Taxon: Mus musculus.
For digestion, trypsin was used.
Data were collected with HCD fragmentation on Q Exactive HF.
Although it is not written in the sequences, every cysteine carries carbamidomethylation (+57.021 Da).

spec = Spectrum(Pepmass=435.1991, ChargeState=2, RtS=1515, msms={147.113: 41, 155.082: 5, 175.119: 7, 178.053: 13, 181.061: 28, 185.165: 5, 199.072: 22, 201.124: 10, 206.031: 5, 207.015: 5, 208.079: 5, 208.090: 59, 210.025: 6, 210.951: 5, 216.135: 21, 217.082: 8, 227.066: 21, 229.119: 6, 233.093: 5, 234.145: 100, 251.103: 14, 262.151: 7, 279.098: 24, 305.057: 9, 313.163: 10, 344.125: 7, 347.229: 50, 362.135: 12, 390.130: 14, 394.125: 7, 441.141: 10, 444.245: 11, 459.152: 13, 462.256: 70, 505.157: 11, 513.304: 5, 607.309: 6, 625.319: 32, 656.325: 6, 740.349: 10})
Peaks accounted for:
ion	m/z
y1	147.113
internal LS	201.124
y2-H2O	216.135
a2	217.082
b2-H2O	227.066
internal DL	229.119
y2	234.145
internal DY-CO	251.103
internal DY	279.098
y5 2+	313.163
y3	347.229
b3-H2O	390.130
internal DYD	394.125
y4-H2O	444.245
y4	462.256
b4-H2O	505.157
y5-H2O	607.309
y5	625.319
y6	740.349
Ranking:
1. EDYDLSK	0.99
Modifications: none
Monoisotopic mass: 868.3814 Da
Mass error: +2.5 ppm
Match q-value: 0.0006
From protein: Secretogranin-3 (Scg3, P47867)
Organism: Mus musculus
Neutral mass: 868.384 Da
Residues whose order the peaks leave open: none